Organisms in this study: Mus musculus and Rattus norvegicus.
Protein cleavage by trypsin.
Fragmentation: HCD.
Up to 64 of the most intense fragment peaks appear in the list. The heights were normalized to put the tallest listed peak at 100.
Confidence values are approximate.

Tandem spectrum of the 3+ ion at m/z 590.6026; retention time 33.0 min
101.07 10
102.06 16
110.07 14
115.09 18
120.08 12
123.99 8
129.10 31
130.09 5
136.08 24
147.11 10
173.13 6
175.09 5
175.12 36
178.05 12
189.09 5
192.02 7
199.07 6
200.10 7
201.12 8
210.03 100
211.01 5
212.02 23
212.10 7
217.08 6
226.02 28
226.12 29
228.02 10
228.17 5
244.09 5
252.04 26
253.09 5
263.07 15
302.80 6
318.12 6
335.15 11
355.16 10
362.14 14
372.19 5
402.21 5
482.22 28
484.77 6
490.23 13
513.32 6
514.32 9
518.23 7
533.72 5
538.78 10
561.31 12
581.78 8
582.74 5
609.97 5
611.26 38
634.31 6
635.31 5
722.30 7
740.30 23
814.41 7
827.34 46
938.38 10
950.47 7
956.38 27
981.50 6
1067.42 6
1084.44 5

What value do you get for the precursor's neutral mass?
Evaluating 3 × (m/z − 1.00728) gives 1768.786 Da.

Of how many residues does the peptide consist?
The peptide is 14 residues long.

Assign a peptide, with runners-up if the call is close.
VKDM(+15.99)VPQESEEFC(+57.02)R (prob. 99%)

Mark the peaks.
- 175.12: y1
- 335.15: y2
- 482.22: y3
- 611.26: y4
- 740.30: y5
- 827.34: y6
- 956.38: y7
- 1084.44: y8
- 228.17: b2
- 490.23: b4
- 814.41: b7
- 318.12: y2-NH3
- 722.30: y5-H2O
- 362.14: y5-NH3(2+)
- 938.38: y7-H2O
- 533.72: y8-H2O(2+)
- 355.16: int. PQE
- 101.07: Q immonium
- 102.06: E immonium
- 120.08: F immonium